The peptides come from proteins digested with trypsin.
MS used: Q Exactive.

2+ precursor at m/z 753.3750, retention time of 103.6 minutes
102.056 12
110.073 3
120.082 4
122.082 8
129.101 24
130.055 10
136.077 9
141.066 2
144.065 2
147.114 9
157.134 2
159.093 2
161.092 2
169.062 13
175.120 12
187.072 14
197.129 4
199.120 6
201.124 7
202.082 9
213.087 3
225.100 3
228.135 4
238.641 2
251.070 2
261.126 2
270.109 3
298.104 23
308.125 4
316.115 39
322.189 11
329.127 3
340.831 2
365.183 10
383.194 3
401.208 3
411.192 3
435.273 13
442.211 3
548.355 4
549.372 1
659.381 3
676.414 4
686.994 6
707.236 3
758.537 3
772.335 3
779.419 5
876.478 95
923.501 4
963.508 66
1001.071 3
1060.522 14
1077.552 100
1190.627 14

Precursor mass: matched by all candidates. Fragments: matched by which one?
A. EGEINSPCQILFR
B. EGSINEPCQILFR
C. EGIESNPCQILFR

Answer A: EGEINSPCQILFR. Ion matches (b and y): 12 for A, 8 for B and 9 for C.

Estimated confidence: 85%
Next best: EGEINSPCQLLFR (confidence 15%)
Interpreted peaks for the first candidate:
175.120 y1 +R
322.189 y2 +F
435.273 y3 +L
548.355 y4 +I
676.414 y5 +Q
779.419 y6 +C
876.478 y7 +P
963.508 y8 +S
1077.552 y9 +N
1190.627 y10 +I
187.072 b2 +EG
316.115 b3 +E
659.381 y5-NH3
1060.522 y9-NH3
169.062 b2-H2O
298.104 b3-H2O
411.192 b4-H2O
102.056 a1
202.082 internal NS
228.135 internal IN
329.127 internal PCQ
442.211 internal PCQI
120.082 imm(F)